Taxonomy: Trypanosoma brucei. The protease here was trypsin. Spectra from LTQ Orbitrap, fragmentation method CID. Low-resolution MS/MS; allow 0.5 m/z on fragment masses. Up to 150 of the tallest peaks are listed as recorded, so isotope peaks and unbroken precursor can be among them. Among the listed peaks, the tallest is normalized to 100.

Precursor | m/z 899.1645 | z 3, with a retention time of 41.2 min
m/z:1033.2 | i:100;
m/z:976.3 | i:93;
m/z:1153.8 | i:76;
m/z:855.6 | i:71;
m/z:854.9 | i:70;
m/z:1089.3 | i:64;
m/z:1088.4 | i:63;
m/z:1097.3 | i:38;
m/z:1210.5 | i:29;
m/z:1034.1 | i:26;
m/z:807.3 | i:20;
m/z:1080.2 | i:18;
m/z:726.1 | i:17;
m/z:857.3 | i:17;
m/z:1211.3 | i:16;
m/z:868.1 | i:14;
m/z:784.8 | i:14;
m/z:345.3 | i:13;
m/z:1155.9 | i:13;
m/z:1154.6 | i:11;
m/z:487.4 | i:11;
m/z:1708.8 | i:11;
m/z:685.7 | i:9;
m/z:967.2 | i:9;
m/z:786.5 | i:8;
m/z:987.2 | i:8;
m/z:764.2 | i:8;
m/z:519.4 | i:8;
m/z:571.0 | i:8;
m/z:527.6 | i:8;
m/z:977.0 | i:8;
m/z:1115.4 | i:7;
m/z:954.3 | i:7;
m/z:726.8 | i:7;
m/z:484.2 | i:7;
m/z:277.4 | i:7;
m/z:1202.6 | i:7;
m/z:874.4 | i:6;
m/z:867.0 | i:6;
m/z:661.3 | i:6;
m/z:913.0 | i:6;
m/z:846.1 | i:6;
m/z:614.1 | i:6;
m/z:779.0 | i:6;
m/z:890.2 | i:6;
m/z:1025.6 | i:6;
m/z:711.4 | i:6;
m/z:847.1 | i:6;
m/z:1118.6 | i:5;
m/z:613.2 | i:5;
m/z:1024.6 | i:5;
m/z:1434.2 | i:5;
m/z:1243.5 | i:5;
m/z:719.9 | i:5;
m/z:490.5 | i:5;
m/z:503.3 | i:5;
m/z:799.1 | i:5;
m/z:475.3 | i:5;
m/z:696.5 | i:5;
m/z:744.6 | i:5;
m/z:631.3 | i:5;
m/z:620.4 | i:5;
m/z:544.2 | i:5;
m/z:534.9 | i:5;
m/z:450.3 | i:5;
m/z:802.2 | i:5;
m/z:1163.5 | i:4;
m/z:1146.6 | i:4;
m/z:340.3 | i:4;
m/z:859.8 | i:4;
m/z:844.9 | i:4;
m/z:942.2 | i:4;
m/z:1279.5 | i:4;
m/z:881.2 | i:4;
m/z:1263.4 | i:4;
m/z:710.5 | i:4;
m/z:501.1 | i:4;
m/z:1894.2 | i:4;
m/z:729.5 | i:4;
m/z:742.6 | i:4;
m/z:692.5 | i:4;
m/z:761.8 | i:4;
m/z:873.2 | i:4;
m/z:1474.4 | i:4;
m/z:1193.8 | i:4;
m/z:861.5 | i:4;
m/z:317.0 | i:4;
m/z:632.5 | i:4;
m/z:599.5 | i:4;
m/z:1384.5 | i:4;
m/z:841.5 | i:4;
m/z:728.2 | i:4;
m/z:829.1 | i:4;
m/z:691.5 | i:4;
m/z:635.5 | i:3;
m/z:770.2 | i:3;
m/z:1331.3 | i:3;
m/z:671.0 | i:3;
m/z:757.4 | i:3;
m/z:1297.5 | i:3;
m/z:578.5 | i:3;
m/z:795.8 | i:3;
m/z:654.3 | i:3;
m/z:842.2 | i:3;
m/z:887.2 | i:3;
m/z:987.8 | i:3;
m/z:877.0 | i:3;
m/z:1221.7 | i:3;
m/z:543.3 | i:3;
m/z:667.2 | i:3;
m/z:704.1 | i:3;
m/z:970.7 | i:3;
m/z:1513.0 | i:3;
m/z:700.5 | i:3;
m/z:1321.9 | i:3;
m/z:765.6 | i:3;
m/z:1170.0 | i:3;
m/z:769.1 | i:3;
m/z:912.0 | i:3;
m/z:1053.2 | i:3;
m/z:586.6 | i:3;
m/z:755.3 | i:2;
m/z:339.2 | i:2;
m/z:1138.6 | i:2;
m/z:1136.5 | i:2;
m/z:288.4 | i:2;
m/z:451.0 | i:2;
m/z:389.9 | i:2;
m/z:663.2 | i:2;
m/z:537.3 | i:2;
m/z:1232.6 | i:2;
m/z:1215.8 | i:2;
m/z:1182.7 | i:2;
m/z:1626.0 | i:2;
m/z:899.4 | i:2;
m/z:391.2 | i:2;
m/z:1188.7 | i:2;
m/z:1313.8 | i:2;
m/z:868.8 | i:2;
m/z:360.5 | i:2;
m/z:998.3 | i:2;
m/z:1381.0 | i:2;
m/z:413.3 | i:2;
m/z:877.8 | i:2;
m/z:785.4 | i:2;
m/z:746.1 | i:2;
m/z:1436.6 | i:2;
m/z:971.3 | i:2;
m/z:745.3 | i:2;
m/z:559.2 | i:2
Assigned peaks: 413.3 [y3 +HTR], 484.2 [y4 +A], 692.5 [y12++], 1708.8 [y15 +PVE], 854.9 [y15++], 976.3 [y17++ +EI], 1033.2 [y18++ +N], 1097.3 [y19++ +Q], 1153.8 [y20++ +L], 807.3 [y21+++ +I], 503.3 [b4], 631.3 [b5 +Q], 874.4 [b7 +NE], 967.2 [y17-H2O++], 857.3 [b7-NH3], 726.1 [y19-H2O+++ or y19-NH3+++], 1088.4 [y19-H2O++ or y19-NH3++], 1210.5 [y21++ or b21++]
Candidate sequences:
1. YIILQNEIPVETTLDVLKEAHTR | confident, 99%
Mods: none; Elemental formula: C121H199N31O38; Calculated mass: 2694.4592 Da; Explained intensity: 43%; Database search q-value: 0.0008; Taxon: Trypanosoma brucei; Precursor neutral mass: 2694.472 Da